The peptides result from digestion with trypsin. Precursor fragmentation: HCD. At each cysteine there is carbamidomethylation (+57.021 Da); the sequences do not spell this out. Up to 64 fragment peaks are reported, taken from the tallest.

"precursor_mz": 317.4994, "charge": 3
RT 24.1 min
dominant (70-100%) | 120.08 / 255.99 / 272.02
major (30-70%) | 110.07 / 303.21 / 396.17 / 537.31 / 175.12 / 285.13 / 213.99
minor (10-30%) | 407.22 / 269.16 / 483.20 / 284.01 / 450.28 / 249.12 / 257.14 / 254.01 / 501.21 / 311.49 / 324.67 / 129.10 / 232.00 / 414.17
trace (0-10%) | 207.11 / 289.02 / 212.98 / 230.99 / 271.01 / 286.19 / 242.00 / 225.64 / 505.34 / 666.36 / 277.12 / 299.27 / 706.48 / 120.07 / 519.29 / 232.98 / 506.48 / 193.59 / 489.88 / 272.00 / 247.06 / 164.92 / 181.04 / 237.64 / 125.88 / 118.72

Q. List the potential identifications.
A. HFESFKR
Estimated probability: 99%

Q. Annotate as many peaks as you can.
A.
* 110.07 = immonium H
* 120.08 = immonium F
* 175.12 = y(1)
* 225.64 = y(3)^2
* 249.12 = internal FE-CO
* 257.14 = a(2)
* 269.16 = y(4)^2
* 277.12 = internal FE
* 285.13 = b(2)
* 286.19 = y(2)-NH3
* 303.21 = y(2)
* 311.49 = parent-H2O^3
* 324.67 = y(5)-H2O^2
* 396.17 = b(3)-H2O
* 407.22 = y(6)^2
* 414.17 = b(3)
* 450.28 = y(3)
* 483.20 = b(4)-H2O
* 501.21 = b(4)
* 537.31 = y(4)
* 666.36 = y(5)

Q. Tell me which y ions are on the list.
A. y1, y2, y3, y4, y5 and y6.

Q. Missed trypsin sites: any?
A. Missed cleavage count: 1; located after K6.

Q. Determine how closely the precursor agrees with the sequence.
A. The computed m/z is 317.4996; the error is therefore -0.7 ppm.